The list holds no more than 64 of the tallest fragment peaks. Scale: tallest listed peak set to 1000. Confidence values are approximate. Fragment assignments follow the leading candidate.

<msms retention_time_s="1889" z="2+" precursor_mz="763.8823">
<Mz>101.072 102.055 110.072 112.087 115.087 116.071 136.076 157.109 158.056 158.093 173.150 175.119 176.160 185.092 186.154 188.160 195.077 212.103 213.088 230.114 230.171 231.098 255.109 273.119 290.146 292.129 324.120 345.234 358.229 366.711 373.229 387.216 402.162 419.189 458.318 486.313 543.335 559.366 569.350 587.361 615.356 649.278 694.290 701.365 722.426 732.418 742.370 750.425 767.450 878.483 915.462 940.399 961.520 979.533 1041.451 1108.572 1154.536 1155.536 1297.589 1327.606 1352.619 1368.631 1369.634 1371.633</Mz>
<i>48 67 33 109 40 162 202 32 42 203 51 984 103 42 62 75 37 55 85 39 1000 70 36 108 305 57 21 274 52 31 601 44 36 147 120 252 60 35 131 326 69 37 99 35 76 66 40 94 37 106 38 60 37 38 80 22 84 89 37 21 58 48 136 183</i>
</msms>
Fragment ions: 101.072 immonium Q, 102.055 immonium E, 112.087 immonium R-NH3, 136.076 immonium Y, 157.109 y(1)-H2O, 158.093 y(1)-NH3, 175.119 y(1), 212.103 internal-QT-H2O, 213.088 internal-TE-H2O, 230.114 internal-QT, 230.171 whole tag, 231.098 internal-TE, 273.119 y(2)-NH3, 290.146 y(2), 292.129 internal-YQ, 345.234 a(1), 373.229 b(1), 402.162 y(3)-NH3, 419.189 y(3), 458.318 a(2), 486.313 b(2), 559.366 a(3), 569.350 b(3)-H2O, 587.361 b(3), 649.278 y(5), 722.426 a(4), 732.418 b(4)-H2O, 750.425 b(4), 878.483 b(5), 940.399 y(7), 961.520 b(6)-H2O, 979.533 b(6), 1041.451 y(8), 1108.572 b(7), 1154.536 y(9), 1155.536 y(9) 13C
Possible identities:
  (tmt)-E(me)LTYQTEEDR | 90%
Mods: a TMT 6/10/11-plex tag on the N-terminus and methylation on E1
Formula: C62[13C]4H104N15[15N]O25
Theoretical neutral mass: 1525.7463 Da
Precursor error: +2.4 ppm
Explained intensity: 78%
Cleavages seen: 9 of 9
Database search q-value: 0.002
Neutral mass: 1525.750 Da
Residues the ladder does not order: none

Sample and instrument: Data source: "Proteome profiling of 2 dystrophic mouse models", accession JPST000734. Organism: Mus musculus. Proteins were subjected to digestion with trypsin. Instrument: Q Exactive; fragmentation: HCD.